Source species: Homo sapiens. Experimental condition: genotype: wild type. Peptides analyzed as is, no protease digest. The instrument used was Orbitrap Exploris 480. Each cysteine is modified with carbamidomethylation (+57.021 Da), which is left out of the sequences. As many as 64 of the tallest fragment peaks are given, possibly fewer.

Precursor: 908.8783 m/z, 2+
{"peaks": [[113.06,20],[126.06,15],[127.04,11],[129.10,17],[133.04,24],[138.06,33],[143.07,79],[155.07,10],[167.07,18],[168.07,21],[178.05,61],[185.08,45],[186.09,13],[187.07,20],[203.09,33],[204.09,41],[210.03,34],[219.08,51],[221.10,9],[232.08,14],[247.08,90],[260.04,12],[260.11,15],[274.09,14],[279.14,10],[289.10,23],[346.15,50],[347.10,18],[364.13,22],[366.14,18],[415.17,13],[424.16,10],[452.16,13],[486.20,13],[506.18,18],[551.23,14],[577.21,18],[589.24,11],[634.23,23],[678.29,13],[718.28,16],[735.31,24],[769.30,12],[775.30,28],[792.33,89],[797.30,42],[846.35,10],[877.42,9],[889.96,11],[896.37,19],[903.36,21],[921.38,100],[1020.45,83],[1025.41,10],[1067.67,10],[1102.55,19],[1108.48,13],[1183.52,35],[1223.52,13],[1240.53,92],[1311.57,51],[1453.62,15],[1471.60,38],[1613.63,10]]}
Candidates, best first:
1. DMVCAGYVEGGKDACQG [good, 90%]
Molecular formula: C72H113N21O28S3; Precursor error: +10.7 ppm; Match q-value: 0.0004; Protein: Prostasin (PRSS8, Q16651); Taxon: Homo sapiens; Residues whose order the peaks leave open: D1-M2, K12-A14, Q16-G17
Peak annotations: 133.04 imm. C(cam), 186.09 y2-H2O, 187.07 y2-NH3, 219.08 a2, 232.08 internal-CA, 247.08 b2, 260.11 internal-VC, 289.10 internal-CQ, 346.15 b3, 347.10 y3-NH3, 364.13 y3, 452.16 internal-CAGY, 506.18 b4, 577.21 b5, 634.23 b6, 678.29 y6, 718.28 y7-NH3, 735.31 y7, 769.30 a7, 792.33 y8, 797.30 b7, 896.37 b8, 903.36 y9-H2O, 921.38 y9, 1020.45 y10, 1025.41 b9, 1183.52 y11, 1223.52 y12-NH3, 1240.53 y12, 1311.57 y13, 1453.62 b14, 1471.60 y14, 1613.63 b15